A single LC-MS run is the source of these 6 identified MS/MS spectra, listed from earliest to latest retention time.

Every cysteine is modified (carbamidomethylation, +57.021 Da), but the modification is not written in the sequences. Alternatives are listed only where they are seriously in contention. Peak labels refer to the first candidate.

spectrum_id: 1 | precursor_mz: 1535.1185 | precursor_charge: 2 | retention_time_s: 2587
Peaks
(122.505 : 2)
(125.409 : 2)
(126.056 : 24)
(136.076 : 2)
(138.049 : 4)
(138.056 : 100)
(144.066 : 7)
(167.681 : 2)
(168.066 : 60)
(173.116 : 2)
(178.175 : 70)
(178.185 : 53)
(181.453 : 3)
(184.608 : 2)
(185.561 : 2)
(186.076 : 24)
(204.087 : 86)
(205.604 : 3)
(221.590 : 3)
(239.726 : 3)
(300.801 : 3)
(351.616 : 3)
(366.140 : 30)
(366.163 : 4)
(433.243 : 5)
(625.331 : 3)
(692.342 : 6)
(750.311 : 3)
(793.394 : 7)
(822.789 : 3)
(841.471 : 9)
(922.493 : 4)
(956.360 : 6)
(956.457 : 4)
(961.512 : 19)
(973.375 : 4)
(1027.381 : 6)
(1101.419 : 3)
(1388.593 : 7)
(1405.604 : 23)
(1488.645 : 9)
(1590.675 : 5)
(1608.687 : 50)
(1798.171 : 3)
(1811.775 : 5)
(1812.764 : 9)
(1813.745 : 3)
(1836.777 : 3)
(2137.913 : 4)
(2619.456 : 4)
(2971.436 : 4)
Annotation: y4 (433.243); y6 (692.342); y7 (793.394); y8 (956.457); b8 (973.375); b8-NH3 (956.360); b9-NH3 (1027.381); HexNAc fragment oxonium (138.056); HexNAc fragment oxonium (144.066); HexNAc-2H2O oxonium (168.066); HexNAc-H2O oxonium (186.076); HexNAc oxonium (204.087); HexHexNAc oxonium (366.140); Y0 (1405.604); Y1 (1608.687); Y2 (1811.775); immonium Y (136.076); Y2 isotope (1812.764)
ID: DYGN[Glycan:HexNAc5Hex4]YTCVATNK
Estimated probability: 0.90
Precursor error: +5.3 ppm

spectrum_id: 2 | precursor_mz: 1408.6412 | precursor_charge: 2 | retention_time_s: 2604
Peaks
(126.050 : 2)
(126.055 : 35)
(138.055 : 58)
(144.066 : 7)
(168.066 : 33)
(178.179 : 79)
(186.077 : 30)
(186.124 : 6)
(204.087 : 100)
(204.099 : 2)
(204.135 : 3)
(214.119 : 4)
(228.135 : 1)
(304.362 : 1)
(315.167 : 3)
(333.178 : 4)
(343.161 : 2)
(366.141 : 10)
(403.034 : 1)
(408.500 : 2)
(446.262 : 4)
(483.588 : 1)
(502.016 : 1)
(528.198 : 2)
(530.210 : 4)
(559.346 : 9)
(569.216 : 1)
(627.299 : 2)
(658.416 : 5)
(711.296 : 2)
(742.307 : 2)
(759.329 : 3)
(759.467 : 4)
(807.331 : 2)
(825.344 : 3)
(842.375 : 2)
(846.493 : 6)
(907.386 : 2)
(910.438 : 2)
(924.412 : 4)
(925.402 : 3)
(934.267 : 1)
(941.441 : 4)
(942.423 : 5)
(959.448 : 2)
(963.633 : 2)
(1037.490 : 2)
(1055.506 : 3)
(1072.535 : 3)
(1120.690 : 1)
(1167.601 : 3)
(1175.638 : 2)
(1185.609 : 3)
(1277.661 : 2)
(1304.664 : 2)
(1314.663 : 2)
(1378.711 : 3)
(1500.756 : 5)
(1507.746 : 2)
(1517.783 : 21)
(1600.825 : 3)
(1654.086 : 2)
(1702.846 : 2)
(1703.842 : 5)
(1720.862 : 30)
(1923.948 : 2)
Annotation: y2 (204.135); y3 (333.178); y4 (446.262); y5 (559.346); y6 (658.416); y7 (759.467); y8 (846.493); y11 (1175.638); y12 (1304.664); b2 (214.119); b3 (343.161); b7 (759.329); b9 (959.448); b10 (1072.535); b11 (1185.609); b12 (1314.663); b7-NH3 (742.307); b8-H2O (842.375); b9-H2O (941.441); b9-NH3 (942.423); b10-NH3 (1055.506); b11-H2O (1167.601); a2 (186.124); a3 (315.167); HexNAc fragment oxonium (138.055); HexNAc fragment oxonium (144.066); HexNAc-2H2O oxonium (168.066); HexNAc-H2O oxonium (186.077); HexNAc oxonium (204.087); HexHexNAc oxonium (366.141); Hex2HexNAc oxonium (528.198); Y0 (1517.783); Y1 (1720.862); Y2 (1923.948)
ID: NVETNNSTVLIEGK with an N-glycan of composition HexNAc4Hex3 (+1298.476 Da) (unlocalised)
Estimated probability: 0.90

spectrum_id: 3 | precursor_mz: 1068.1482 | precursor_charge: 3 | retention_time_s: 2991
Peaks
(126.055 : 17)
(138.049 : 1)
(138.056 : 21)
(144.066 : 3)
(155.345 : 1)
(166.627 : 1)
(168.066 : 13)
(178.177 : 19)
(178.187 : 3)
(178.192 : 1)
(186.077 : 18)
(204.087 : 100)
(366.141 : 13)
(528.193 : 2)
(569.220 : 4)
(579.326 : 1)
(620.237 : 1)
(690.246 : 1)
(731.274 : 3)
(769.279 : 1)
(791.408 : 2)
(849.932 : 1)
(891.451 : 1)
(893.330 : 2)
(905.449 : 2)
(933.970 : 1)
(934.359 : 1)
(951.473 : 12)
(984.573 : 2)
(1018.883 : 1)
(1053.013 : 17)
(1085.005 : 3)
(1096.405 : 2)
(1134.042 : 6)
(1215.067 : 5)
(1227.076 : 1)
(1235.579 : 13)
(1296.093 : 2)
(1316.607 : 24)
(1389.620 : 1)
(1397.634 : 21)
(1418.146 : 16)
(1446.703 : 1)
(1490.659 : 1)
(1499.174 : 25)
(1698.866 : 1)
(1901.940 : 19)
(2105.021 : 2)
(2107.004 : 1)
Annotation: y4 (579.326); y6 (791.408); y7 (905.449); HexNAc fragment oxonium (138.056); HexNAc fragment oxonium (144.066); HexNAc-2H2O oxonium (168.066); HexNAc-H2O oxonium (186.077); HexNAc oxonium (204.087); HexHexNAc oxonium (366.141); Hex2HexNAc oxonium (528.193); Y0++ (849.932); Y1++ (951.473); Y2++ (1053.013); Y3++ (1134.042); Y4++ (1215.067); Y5++ (1296.093); Y0 (1698.866); Y1 (1901.940); Y2 (2105.021)
ID: THN[Glycan:HexNAc5Hex3]LTNLNPDLQYR with an M+2 precursor
Estimated probability: 0.90
Species: Mus musculus

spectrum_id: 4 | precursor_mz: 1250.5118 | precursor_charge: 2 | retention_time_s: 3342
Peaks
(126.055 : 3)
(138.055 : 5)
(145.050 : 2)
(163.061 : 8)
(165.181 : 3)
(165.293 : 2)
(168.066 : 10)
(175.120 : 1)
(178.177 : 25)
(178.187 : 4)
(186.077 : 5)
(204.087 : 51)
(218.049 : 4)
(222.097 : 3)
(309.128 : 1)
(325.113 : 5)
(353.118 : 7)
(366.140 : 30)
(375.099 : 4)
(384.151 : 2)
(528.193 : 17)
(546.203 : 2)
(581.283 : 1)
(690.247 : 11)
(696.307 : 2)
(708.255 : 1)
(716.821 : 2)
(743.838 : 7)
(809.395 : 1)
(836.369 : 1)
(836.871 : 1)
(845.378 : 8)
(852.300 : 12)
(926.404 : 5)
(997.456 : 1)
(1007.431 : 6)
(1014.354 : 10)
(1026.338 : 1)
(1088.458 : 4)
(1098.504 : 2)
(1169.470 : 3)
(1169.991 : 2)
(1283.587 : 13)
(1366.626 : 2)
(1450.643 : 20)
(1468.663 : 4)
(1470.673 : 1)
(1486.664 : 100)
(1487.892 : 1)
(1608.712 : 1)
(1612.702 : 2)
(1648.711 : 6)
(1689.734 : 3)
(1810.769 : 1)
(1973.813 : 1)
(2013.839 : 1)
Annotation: y1 (175.120); y4 (581.283); y6 (809.395); y8 (997.456); y9 (1098.504); HexNAc fragment oxonium (138.055); HexNAc-2H2O oxonium (168.066); HexNAc-H2O oxonium (186.077); HexNAc oxonium (204.087); HexHexNAc oxonium (366.140); Hex2HexNAc oxonium (528.193); Y1++ (743.838); Y2++ (845.378); Y3++ (926.404); Y4++ (1007.431); Y5++ (1088.458); Y0 (1283.587); Y1 (1486.664); Y2 (1689.734); Y4 (2013.839)
ID: N[Glycan:HexNAc2Hex5]ATGMEVGWYR
Estimated probability: 0.90
Precursor error: +3.9 ppm

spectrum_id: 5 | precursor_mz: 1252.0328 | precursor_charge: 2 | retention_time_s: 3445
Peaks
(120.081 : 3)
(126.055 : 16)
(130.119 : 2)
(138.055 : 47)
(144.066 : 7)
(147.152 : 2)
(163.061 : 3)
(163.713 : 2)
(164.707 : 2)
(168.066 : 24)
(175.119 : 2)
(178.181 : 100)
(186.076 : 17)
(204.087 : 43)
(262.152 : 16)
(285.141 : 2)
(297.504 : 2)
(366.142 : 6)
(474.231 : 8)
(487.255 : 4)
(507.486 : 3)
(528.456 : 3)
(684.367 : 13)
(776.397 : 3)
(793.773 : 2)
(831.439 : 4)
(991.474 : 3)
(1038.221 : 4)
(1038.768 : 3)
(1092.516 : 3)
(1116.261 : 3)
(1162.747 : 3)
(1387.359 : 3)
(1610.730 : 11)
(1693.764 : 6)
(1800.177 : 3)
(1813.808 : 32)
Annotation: y1 (175.119); y2 (262.152); y4 (474.231); y6 (684.367); y7 (831.439); y8 (991.474); y9 (1092.516); HexNAc fragment oxonium (138.055); HexNAc fragment oxonium (144.066); HexNAc-2H2O oxonium (168.066); HexNAc-H2O oxonium (186.076); HexNAc oxonium (204.087); HexHexNAc oxonium (366.142); Y0 (1610.730); Y1 (1813.808); immonium F (120.081)
ID: FEN[Glycan:HexNAc2Hex3]QTCFPLPDSR
Estimated probability: 0.90
Precursor error: +5.7 ppm
Species: Mus musculus

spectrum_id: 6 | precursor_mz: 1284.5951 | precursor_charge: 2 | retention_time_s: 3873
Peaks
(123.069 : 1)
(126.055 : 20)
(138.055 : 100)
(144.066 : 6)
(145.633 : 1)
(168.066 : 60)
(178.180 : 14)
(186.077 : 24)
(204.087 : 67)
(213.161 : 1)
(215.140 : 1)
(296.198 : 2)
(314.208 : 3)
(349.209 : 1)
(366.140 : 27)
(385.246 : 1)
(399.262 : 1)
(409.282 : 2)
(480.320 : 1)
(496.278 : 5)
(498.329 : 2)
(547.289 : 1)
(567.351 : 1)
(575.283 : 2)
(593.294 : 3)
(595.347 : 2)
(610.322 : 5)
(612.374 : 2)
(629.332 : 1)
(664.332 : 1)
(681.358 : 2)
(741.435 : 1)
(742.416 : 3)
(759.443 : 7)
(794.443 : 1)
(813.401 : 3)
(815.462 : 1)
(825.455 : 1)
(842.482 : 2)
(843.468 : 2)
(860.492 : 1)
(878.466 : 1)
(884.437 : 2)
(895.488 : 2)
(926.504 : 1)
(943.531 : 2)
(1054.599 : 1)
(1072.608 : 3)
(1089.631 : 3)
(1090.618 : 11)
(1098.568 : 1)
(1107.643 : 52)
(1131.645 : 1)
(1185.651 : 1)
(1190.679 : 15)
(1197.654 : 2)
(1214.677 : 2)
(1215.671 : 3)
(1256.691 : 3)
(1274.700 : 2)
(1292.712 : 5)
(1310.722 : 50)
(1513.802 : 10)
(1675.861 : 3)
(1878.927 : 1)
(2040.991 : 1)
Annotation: y3 (349.209); y4 (496.278); y5 (610.322); y6 (681.358); y7 (794.443); y8 (895.488); b2 (213.161); b3 (314.208); b5 (498.329); b6 (612.374); b7 (759.443); b8 (860.492); y5-NH3 (593.294); y6-NH3 (664.332); y8-NH3 (878.466); b3-H2O (296.198); b4-H2O (409.282); b5-H2O (480.320); b6-NH3 (595.347); b7-H2O (741.435); b7-NH3 (742.416); b8-H2O (842.482); b8-NH3 (843.468); b9-H2O (943.531); HexNAc fragment oxonium (138.055); HexNAc fragment oxonium (144.066); HexNAc-2H2O oxonium (168.066); HexNAc-H2O oxonium (186.077); HexNAc oxonium (204.087); HexHexNAc oxonium (366.140); Y0 (1107.643); Y1 (1310.722); Y2 (1513.802); Y3 (1675.861); int(LT) (215.140); int(LTLA) (399.262)
ID: VLTLAN[Glycan:HexNAc4Hex4]FTTK
Estimated probability: 0.90
Precursor error: +5.2 ppm
Species: Mus musculus

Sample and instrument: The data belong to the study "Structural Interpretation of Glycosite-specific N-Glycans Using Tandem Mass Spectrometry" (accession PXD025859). Proteins were cut into peptides with trypsin. MS2 spectra: HCD, acquired on Orbitrap Fusion Lumos.